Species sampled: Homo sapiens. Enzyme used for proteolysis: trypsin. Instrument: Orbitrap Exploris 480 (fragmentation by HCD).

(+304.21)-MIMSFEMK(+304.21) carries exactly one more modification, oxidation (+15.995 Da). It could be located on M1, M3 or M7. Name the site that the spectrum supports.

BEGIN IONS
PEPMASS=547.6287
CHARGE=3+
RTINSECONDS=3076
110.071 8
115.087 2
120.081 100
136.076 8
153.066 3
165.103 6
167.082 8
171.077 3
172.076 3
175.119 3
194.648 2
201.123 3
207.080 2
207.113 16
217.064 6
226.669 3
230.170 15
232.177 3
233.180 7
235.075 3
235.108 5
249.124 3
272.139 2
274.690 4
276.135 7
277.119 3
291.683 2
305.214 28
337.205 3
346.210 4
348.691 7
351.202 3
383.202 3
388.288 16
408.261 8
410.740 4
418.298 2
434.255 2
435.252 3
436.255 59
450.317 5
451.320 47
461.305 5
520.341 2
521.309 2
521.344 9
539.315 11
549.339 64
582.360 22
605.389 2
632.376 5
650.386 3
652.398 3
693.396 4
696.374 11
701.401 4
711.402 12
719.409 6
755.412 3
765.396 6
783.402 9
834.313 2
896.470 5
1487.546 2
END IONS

M3 is the modified position, so the peptide reads (+304.21)-MIM(+15.99)SFEMK(+304.21). ion(s): b1 at 436.255 and b2 at 549.339 | fits: M3 | does not fit: M1. The evidence from y2 at 582.360, b3 at 696.374 and y3 at 711.402 fits M3 and not M7.

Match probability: 0.99
Fragment assignments: {"120.081": "immonium F", "549.339": "b2", "436.255": "b1", "451.320": "y1", "305.214": "intact tag", "582.360": "y2", "207.113": "SF-28 internal", "711.402": "y3", "696.374": "b3", "783.402": "b4", "521.344": "a2", "408.261": "a1", "765.396": "b4-18", "217.064": "M(+15.99)S-18 internal", "719.409": "b4-64", "632.376": "b3-64", "235.108": "SF internal", "693.396": "y3-18", "235.075": "M(+15.99)S internal", "755.412": "a4", "277.119": "FE internal", "249.124": "FE-28 internal", "291.683": "y2(2+)", "207.080": "M(+15.99)S-28 internal"}